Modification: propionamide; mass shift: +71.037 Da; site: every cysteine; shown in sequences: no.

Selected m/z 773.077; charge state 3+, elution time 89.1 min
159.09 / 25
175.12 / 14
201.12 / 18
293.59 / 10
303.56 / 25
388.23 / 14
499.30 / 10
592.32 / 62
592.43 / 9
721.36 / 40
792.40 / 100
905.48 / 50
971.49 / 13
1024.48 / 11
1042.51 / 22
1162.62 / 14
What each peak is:
175.12 y1 +R
388.23 y3 +NV
592.32 y5 +GF
721.36 y6 +E
792.40 y7 +A
905.48 y8 +L
1162.62 y11 +GSL
971.49 b9
1042.51 b10 +A
201.12 a2
159.09 imm. W
ID: LDWATAEALALGSLLAEGFNVR, fairly confident
Modified residues: none
Elemental formula: C105H165N27O32
Bond coverage: 9 of 21
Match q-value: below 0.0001
Source protein: 2-oxoadipate dehydrogenase complex component E1 (DHTKD1, A0A3Q1M6S6)
Residues: 570-591
Species: Bos taurus
Precursor neutral mass: 2316.209 Da

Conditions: The sample is from Bos taurus. Recorded for this sample: strain: German Holstein; material: kidney cortex and medulla; medium: total mixed ration, 15% crude protein. Enzyme used for proteolysis: trypsin. Acquisition was done on Q Exactive HF.